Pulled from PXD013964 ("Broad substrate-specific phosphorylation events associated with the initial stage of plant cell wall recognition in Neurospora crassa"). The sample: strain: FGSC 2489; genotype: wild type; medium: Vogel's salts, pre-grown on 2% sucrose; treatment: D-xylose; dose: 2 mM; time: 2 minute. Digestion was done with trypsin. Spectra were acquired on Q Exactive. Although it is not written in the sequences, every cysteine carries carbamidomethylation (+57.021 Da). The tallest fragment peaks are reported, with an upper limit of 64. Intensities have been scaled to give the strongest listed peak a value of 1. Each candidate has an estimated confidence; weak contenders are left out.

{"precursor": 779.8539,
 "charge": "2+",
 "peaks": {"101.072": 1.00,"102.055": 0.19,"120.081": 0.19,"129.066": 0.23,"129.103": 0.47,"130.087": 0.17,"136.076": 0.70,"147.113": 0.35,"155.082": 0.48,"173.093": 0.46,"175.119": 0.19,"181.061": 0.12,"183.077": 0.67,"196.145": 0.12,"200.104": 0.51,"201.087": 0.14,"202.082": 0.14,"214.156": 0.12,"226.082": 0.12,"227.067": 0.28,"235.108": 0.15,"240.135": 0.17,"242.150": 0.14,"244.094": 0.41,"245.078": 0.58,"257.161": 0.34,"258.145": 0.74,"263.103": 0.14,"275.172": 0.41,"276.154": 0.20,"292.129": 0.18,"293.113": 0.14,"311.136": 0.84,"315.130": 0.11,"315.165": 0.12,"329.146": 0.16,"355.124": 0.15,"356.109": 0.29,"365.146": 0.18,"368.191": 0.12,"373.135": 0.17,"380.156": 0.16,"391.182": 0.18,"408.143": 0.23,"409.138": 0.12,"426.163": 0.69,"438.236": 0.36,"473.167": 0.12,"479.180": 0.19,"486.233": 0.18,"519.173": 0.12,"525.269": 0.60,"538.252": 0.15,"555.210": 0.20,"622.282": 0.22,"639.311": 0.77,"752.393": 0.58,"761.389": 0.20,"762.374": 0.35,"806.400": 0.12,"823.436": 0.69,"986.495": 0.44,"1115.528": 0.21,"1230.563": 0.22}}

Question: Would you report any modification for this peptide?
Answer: No.

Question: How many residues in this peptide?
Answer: Residue count: 13.

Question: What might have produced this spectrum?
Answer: EAQDEYAINSYQK, probability 99%

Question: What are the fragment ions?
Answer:
  147.113 y1 +K
  275.172 y2 +Q
  438.236 y3 +Y
  525.269 y4 +S
  639.311 y5 +N
  752.393 y6 +I
  823.436 y7 +A
  986.495 y8 +Y
  1115.528 y9 +E
  1230.563 y10 +D
  201.087 b2 +EA
  329.146 b3 +Q
  129.103 y1-H2O
  130.087 y1-NH3
  257.161 y2-H2O
  258.145 y2-NH3
  622.282 y5-NH3
  368.191 y6-NH3^2
  806.400 y7-NH3
  183.077 b2-H2O
  311.136 b3-H2O
  426.163 b4-H2O
  555.210 b5-H2O
  102.055 a1
  173.093 a2
  200.104 int AQ
  202.082 int NS
  227.067 int DE-H2O
  235.108 int YA
  244.094 int QD
  245.078 int DE
  292.129 int YQ
  293.113 int EY
  315.130 int AQD
  315.165 int INS
  355.124 int QDE-H2O
  365.146 int NSY
  373.135 int QDE
  408.143 int DEY
  479.180 int DEYA
  101.072 imm Q
  136.076 imm Y